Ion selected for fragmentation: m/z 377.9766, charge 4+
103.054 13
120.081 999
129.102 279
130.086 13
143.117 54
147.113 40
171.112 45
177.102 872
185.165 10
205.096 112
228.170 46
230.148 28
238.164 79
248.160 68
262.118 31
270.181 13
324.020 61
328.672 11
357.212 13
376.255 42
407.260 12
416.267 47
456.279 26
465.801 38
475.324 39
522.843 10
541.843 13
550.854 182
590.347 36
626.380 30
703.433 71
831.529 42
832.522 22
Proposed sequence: GFGFGLVKLDVKTK, probability 0.99
Mass error: +0.7 ppm
Explained intensity: 95%
Cleavages seen: 11 of 13
Protein: Non-selective voltage-gated ion channel VDAC2 (VDAC2, P45880)
Position in protein: 32-45
Organism: Homo sapiens
Stretches of unproven order: G1-F2, G5-L6
Annotation:
| m/z | ion |
|---|---|
| 147.113 | y1 |
| 248.160 | y2 |
| 376.255 | y3 |
| 475.324 | y4 |
| 238.164 | y4 2+ |
| 590.347 | y5 |
| 703.433 | y6 |
| 831.529 | y7 |
| 416.267 | y7 2+ |
| 465.801 | y8 2+ |
| 550.854 | y10 2+ |
| 205.096 | b2 |
| 262.118 | b3 |
| 129.102 | y1-H2O |
| 130.086 | y1-NH3 |
| 230.148 | y2-H2O |
| 407.260 | y7-H2O 2+ |
| 541.843 | y10-H2O 2+ |
| 177.102 | a2 |
| 143.117 | int. GL-CO |
| 171.112 | int. GL |
| 228.170 | int. VK |
| 270.181 | int. GLV |
| 357.212 | int. KLD |
| 456.279 | int. VKLD |
| 120.081 | Imm-F |

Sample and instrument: Species: Homo sapiens. Experimental condition: material: ejaculated spermatozoa. enzyme=trypsin. Method used for fragmentation: HCD.